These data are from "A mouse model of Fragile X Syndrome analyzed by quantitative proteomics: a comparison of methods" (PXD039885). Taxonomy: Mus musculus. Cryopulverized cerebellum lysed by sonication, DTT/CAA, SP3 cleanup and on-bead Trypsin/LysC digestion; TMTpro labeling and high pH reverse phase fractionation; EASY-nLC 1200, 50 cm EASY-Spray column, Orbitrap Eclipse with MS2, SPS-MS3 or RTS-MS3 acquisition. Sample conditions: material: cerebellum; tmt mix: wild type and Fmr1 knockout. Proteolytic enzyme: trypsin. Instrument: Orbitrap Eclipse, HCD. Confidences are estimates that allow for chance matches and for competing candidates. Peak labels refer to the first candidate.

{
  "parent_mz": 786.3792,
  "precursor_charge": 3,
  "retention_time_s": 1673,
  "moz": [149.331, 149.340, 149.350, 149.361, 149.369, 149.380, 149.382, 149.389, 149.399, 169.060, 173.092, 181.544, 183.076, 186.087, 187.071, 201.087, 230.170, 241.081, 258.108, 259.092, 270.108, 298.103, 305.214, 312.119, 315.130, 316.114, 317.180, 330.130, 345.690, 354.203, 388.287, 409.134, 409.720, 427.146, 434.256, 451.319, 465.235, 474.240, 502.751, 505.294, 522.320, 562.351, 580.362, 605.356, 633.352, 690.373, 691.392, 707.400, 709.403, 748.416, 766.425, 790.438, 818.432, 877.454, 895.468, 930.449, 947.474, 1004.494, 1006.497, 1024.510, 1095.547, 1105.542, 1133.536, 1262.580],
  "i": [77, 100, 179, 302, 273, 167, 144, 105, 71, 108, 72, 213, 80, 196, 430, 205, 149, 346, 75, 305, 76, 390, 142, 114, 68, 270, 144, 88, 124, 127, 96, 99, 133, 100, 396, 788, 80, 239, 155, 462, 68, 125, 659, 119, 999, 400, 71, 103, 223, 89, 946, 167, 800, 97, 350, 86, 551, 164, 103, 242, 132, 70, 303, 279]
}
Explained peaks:
* 169.06 = int(EG-H2O)
* 173.09 = int(EA-CO)
* 183.08 = int(EA-H2O)
* 186.09 = int(QG)
* 187.07 = int(EG)
* 201.09 = int(EA)
* 241.08 = int(EE-H2O)
* 258.11 = int(QE)
* 259.09 = int(EE)
* 298.10 = int(EGE-H2O)
* 305.21 = tag ion
* 312.12 = int(EEA-H2O)
* 315.13 = int(GQE)
* 316.11 = int(EGE)
* 330.13 = int(EEA)
* 434.26 = b1
* 451.32 = y1
* 505.29 = b2
* 562.35 = y2-H2O
* 580.36 = y2
* 605.36 = a3
* 633.35 = b3
* 690.37 = b4
* 691.39 = y3-H2O
* 709.40 = y3
* 748.42 = y4-H2O
* 766.43 = y4
* 790.44 = a5
* 818.43 = b5
* 877.45 = y5-H2O
* 895.47 = y5
* 930.45 = b6-NH3
* 947.47 = b6
* 1004.49 = b7
* 1006.50 = y6-H2O
* 1024.51 = y6
* 1095.55 = y7
* 1105.54 = a8
* 1133.54 = b8
* 1262.58 = b9
Peptide candidates:
1. [TMTpro]-EAQGQEGEEAEEGEEK[TMTpro]: very strong
Calculated monoisotopic mass: 2356.1163 Da
Precursor error: -0.2 ppm
Share of listed intensity explained: 78%
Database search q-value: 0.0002
From protein: Neurofilament heavy polypeptide (Nefh, P19246)
Protein's organism: Mus musculus
Measured neutral mass: 2356.116 Da
Residues the ladder does not order: none